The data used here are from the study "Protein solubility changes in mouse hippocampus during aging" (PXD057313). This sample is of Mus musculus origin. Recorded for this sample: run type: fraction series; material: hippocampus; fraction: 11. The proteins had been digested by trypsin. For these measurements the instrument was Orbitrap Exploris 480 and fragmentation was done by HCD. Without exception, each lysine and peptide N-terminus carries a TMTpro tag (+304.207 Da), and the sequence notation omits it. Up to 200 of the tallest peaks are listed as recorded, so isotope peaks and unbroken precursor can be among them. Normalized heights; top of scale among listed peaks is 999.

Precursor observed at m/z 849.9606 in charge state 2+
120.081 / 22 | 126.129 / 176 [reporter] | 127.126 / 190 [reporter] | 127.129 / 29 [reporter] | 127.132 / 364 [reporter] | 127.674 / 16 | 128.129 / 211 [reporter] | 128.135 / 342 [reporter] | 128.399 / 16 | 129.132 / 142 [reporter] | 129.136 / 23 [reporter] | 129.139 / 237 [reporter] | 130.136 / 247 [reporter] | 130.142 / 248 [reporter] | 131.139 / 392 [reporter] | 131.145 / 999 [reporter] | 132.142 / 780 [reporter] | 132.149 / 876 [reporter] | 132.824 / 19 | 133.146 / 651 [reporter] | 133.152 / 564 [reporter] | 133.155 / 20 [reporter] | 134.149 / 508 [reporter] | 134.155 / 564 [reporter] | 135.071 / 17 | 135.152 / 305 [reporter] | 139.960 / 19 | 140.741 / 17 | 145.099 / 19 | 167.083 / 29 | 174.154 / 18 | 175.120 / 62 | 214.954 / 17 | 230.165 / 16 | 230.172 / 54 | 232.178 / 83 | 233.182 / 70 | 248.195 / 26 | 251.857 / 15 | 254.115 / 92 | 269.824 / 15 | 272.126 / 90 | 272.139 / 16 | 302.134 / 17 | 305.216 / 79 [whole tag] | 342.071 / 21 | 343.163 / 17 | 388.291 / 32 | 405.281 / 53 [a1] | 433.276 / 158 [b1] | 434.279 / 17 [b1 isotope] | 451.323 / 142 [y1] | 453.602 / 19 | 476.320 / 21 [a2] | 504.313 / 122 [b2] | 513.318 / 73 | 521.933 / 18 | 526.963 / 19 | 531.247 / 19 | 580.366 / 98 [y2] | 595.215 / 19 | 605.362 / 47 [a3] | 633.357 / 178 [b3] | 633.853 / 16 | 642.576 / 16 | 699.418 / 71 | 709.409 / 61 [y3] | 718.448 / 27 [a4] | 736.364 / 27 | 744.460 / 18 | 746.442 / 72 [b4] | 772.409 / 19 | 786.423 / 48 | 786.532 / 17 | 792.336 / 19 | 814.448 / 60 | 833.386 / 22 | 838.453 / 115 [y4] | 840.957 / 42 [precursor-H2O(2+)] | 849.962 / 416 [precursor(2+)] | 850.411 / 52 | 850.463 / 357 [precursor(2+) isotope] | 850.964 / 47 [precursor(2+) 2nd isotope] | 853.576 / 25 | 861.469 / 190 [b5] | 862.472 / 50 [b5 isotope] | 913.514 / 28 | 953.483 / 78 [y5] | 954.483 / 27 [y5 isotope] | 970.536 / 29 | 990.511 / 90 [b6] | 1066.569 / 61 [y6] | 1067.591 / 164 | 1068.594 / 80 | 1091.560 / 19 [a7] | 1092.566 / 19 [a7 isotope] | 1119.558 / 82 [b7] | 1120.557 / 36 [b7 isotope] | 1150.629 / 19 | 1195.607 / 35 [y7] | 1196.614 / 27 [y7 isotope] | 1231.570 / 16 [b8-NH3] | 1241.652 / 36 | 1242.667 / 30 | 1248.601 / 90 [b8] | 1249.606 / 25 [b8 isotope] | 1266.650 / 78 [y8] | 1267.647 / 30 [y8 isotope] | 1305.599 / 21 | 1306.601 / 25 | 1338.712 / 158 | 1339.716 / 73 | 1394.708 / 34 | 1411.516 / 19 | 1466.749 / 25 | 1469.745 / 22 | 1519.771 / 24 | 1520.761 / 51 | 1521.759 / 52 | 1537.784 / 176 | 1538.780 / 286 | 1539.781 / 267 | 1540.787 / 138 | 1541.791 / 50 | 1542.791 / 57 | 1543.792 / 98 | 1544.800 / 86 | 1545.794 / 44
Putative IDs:
  QAELDEEEK (very high, 99%)
Mass error: +5.7 ppm; Neutral mass: 1697.907 Da; Order taken from the database: none